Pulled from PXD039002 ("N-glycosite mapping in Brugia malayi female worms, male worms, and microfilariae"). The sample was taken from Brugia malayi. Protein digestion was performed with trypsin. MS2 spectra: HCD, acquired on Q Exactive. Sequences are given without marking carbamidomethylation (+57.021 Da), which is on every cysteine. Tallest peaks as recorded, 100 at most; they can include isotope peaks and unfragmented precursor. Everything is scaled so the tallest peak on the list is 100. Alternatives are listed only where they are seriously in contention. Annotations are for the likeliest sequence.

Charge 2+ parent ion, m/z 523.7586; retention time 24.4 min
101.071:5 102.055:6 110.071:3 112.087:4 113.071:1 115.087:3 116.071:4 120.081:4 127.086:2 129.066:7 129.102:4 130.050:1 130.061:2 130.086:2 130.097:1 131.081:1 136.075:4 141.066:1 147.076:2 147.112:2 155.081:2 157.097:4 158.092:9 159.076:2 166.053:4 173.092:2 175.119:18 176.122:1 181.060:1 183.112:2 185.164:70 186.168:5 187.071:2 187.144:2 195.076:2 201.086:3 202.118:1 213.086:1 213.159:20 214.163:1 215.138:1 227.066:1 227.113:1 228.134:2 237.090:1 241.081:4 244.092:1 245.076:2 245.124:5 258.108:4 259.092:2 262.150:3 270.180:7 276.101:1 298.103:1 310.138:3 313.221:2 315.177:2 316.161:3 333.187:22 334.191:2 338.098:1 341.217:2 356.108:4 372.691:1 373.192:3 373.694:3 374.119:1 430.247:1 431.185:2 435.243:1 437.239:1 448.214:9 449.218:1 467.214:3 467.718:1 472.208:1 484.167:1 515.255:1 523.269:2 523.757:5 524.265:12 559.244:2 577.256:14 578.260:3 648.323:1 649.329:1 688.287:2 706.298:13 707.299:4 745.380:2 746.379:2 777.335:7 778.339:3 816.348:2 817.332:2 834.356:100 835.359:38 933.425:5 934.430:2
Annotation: y8 (834.356), a2 (185.164), y8 isotope (835.359), y3 (333.187), b2 (213.159), y1 (175.119), y5 (577.256), y6 (706.298), y1-NH3 (158.092), y4 (448.214), b3 (270.180), y7 (777.335), internal GA (129.066), imm. E (102.055), a2 isotope (186.168), internal GA-CO (101.071), y9 (933.425), precursor++ (523.757), y2-NH3 (245.124), y6 isotope (707.299), internal EED-H2O (356.108), imm. R-NH3 (112.087), internal EE-H2O (241.081), internal VG (157.097), internal VG-CO (129.102), internal GAE (258.108), internal AE (201.086), y2 (262.150), y9++ (467.214), y7 isotope (778.339), y5 isotope (578.260), y3-NH3 (316.161), internal AS (159.076), internal AE-CO (173.092), y9 isotope (934.430), y3 isotope (334.191), internal DA (187.071), a4 (313.221), y3-H2O (315.177), y8-H2O (816.348), internal EE (259.092), y6-H2O (688.287), y8-NH3 (817.332), internal VGA (228.134), y4-NH3 (431.185), internal ED (245.076), b4 (341.217), y5-H2O (559.244), y4 isotope (449.218), internal ED-H2O (227.066), b2 isotope (214.163), y9++ isotope (467.718), y1 isotope (176.122), internal AS-H2O (141.066), internal EED (374.119), internal AS-CO (131.081)
Candidates, best first:
1. LVGAEEDASR 0.99
Modified residues: none; Cleavages seen: 9 of 9; Specificity: one end was not made by the enzyme